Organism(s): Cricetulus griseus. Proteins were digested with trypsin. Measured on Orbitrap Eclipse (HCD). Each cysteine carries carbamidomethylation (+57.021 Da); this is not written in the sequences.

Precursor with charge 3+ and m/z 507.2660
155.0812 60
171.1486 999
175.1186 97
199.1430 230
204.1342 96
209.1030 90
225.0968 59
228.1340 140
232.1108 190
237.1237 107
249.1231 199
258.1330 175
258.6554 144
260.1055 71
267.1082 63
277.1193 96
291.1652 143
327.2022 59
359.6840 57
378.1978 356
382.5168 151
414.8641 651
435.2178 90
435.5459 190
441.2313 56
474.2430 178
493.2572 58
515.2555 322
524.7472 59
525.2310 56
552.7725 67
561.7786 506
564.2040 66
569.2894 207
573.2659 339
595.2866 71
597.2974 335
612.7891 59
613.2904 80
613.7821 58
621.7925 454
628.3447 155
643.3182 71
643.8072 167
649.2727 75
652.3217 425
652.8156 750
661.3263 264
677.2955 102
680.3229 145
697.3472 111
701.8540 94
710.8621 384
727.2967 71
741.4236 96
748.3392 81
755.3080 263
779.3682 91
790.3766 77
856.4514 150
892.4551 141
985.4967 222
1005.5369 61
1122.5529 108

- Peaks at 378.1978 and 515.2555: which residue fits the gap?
  The gap equals 137.0577 and corresponds to histidine (H), which has a residue mass of 137.0589.

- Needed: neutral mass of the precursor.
  The calculation (m/z − 1.00728) × 3 returns 1518.776 Da.

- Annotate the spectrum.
  - 171.1486: a(2)
- 199.1430: b(2)
- 204.1342: y(2)
- 209.1030: int AH
- 225.0968: int HS
- 228.1340: int VQ
- 249.1231: y(5)-H2O(2+)
- 258.1330: y(5)(2+)
- 267.1082: int HE
- 291.1652: y(3)
- 327.2022: b(3)
- 378.1978: y(4)
- 474.2430: y(13)(3+)
- 493.2572: y(9)(2+)
- 515.2555: y(5)
- 552.7725: y(10)-H2O(2+)
- 561.7786: y(10)(2+)
- 597.2974: y(11)(2+)
- 628.3447: y(6)
- 652.3217: y(12)-H2O(2+)
- 652.8156: y(12)-NH3(2+)
- 661.3263: y(12)(2+)
- 701.8540: y(13)-H2O(2+)
- 710.8621: y(13)(2+)
- 741.4236: y(7)
- 779.3682: b(7)
- 856.4514: y(8)
- 892.4551: b(8)
- 985.4967: y(9)
- 1005.5369: b(9)
- 1122.5529: y(10)

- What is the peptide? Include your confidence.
  VVQAHEDIIHSSGK
Reliability: 0.99
Could also be: n/a